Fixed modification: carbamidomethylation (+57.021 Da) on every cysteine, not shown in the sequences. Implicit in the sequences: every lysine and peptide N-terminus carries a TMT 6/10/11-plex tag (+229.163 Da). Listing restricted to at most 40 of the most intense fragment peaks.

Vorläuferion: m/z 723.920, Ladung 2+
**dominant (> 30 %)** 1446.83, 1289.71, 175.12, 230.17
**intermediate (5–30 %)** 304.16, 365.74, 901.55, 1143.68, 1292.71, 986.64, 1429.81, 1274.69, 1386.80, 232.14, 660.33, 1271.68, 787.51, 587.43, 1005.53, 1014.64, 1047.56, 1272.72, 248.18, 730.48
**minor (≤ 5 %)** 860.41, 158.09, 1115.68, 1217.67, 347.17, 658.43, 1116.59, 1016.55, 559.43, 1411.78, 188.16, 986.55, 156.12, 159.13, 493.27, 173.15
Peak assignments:
175.12,y1
304.16,y2
660.33,y5
860.41,y7
587.43,b1
787.51,b3
901.55,b4
1014.64,b5
1143.68,b6
1272.72,b7
158.09,y1-NH3
559.43,a1
986.64,a5
1115.68,a6
1446.83,p
230.17,intact tag
Top hit: KAENIEER
Probability correct: 99%
Modified residues: only the fixed ones
Formula: C56[13C]8H109N15[15N]2O20
Calculated monoisotopic mass: 1445.8244 Da
Bond coverage: 6 of 7
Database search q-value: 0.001
Neutral mass: 1445.825 Da

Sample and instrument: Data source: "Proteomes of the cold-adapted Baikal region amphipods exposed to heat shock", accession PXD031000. The sample: organism: Eulimnogammarus verrucosus; material: whole body; mixed conditions: heat shock (24.6 °C, 24 h), control 6 °C before and after exposition, pooled reference. Protease for the digest: trypsin. MS used: Q Exactive. The peak lists were processed by MaxQuant, which moves fragments of known charge to their 1+ m/z.